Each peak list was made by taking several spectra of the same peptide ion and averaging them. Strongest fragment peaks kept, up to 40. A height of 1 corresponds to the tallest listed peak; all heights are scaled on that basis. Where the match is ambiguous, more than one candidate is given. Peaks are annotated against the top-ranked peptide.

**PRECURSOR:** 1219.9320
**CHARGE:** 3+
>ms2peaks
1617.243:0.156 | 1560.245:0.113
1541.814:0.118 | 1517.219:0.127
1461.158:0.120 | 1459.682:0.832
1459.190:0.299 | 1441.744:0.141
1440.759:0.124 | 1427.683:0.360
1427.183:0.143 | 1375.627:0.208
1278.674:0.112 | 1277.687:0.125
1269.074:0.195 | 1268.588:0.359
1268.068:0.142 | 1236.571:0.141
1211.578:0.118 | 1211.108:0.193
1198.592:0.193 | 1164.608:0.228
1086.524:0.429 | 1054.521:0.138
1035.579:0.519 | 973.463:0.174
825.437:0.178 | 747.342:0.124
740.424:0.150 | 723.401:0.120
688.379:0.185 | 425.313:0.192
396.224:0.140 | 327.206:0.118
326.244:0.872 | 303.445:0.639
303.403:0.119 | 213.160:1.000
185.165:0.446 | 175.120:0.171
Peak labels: 213.160 b2; 326.244 b3; 1459.682 y25(2+) M+1; 1035.579 y8; 185.165 a2; 1086.524 y18(2+); 1427.683 y25-CH4SO(2+) M+1; 1268.588 y21(2+) M+1; 1459.190 y25(2+); 1164.608 y9; 1269.074 y21(2+) M+2; 1198.592 parent-CH4SO(3+); 425.313 b4; 688.379 y5; 825.437 y6; 175.120 y1; 1617.243 y28(2+); 1427.183 y25-CH4SO(2+); 1268.068 y21(2+); 1441.744 y11 M+1; 1054.521 y18-CH4SO(2+); 1277.687 y10; 1440.759 y11; 723.401 b7-H2O; 1541.814 y12; 327.206 int(LVN); 1278.674 y10 M+1
Potential peptides:
- VILVNSN(deam)PATIM(ox)TDPEM(ox)ADATYIEPIHWEVVR (0.75)
- VILVN(deam)SNPATIM(ox)TDPEM(ox)ADATYIEPIHWEVVR (0.25)
Localization is not certain.
Species: Escherichia coli

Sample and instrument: The specimen is from Escherichia coli. Tandem mass spectra were obtained by HCD.